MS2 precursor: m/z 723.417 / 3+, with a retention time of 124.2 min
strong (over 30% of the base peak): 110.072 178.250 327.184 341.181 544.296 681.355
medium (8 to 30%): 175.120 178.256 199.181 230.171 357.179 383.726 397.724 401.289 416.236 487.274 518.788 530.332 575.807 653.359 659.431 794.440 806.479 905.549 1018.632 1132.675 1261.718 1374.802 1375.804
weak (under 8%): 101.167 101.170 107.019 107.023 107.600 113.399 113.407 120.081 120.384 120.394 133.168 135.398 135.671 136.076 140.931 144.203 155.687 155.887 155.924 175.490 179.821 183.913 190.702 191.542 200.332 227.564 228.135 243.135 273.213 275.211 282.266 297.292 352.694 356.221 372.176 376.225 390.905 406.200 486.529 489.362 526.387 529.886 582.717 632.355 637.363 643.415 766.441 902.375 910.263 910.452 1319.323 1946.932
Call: [+229.1629]-ADAGHILENIVYLELLR (confidence 0.99)
Modifications: a TMT 6/10/11-plex tag on the N-terminus
Calculated monoisotopic mass: 2167.2204 Da
Explained intensity: 66%
Backbone bonds with an ion: 14 of 16
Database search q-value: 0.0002
From protein: ATPase (Dhaf_4450, B8FVQ3)
Residues: 297-313
Organism: Desulfitobacterium hafniense
Precursor neutral mass: 2167.229 Da
Order taken from the database: A1-D2
Fragment matches: 175.12 [y1 +R], 401.29 [y3 +LL], 530.33 [y4 +E], 643.42 [y5 +L], 806.48 [y6 +Y], 905.55 [y7 +V], 1018.63 [y8 +I], 1132.68 [y9 +N], 1261.72 [y10 +E], 1374.80 [y11 +L], 416.24 [b2 +[+229.1629]-AD], 487.27 [b3 +A], 544.30 [b4 +G], 681.36 [b5 +H], 341.18 [b5^2], 794.44 [b6 +I], 397.72 [b6^2], 518.79 [b8^2 +LE], 575.81 [b9^2 +N], 632.36 [b10^2 +I], 273.21 [a1], 653.36 [a5], 766.44 [a6], 228.14 [int NI], 243.14 [int LE], 356.22 [int ILE], 357.18 [int LEN], 376.23 [int IVY], 406.20 [int YLE], 110.07 [imm(H)], 136.08 [imm(Y)], 230.17 [whole tag], 1375.80 [y11 isotope]

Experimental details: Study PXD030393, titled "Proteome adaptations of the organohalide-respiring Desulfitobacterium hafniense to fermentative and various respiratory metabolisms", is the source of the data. Organism: Desulfitobacterium hafniense DCB-2. Experimental condition: strain: DCB-2; material: cells; extract: OFF-Gel peptide fraction; fraction: 02. Peptides were generated by digestion with trypsin. Run on Orbitrap Fusion Lumos, fragmented with HCD.